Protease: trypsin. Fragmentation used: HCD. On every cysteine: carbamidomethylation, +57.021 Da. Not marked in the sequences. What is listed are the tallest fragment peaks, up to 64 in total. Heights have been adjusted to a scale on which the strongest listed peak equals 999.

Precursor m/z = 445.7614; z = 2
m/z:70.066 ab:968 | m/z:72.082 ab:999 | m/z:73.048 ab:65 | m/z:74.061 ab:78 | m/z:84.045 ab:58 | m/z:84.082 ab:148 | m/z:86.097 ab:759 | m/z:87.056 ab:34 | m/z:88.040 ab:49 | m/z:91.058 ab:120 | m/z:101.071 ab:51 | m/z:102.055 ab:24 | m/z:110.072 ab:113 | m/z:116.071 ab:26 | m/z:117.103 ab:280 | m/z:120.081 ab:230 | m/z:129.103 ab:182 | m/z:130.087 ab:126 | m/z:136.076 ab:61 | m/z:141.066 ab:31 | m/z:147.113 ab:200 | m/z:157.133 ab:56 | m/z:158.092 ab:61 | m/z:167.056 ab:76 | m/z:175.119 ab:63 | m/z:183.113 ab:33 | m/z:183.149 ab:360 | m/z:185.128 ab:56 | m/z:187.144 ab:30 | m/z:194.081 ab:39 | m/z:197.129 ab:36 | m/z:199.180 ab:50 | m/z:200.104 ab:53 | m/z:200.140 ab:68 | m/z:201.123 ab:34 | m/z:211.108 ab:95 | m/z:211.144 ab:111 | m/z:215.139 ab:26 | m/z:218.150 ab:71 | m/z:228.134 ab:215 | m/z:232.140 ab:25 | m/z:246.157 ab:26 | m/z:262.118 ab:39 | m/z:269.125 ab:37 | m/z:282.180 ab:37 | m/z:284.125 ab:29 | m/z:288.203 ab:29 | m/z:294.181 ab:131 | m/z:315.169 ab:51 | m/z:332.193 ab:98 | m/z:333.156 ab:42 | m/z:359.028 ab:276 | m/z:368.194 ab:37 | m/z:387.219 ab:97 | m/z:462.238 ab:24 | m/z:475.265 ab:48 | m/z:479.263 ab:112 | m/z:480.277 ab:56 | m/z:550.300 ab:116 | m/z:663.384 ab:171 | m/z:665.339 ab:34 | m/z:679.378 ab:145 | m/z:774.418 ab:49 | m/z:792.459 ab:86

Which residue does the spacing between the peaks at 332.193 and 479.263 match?
Gap of 147.070 observed, consistent with residue mass 147.068 for phenylalanine (F).

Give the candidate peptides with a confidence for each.
VQLAFNAK
Probability: 99%

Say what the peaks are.
- 72.082: Imm-V
- 84.045: Imm-Q-NH3
- 84.082: Imm-K-NH3
- 86.097: Imm-L/I
- 87.056: Imm-N
- 101.071: Imm-Q
- 120.081: Imm-F
- 129.103: y1-H2O
- 130.087: y1-NH3
- 147.113: y1
- 157.133: internal LA-CO
- 185.128: internal LA
- 200.140: a2
- 201.123: y2-NH3
- 211.108: b2-NH3
- 218.150: y2
- 228.134: b2
- 262.118: internal FN
- 315.169: y3-NH3
- 332.193: y3
- 333.156: internal AFN
- 462.238: y4-NH3
- 479.263: y4
- 550.300: y5
- 663.384: y6
- 774.418: y7-NH3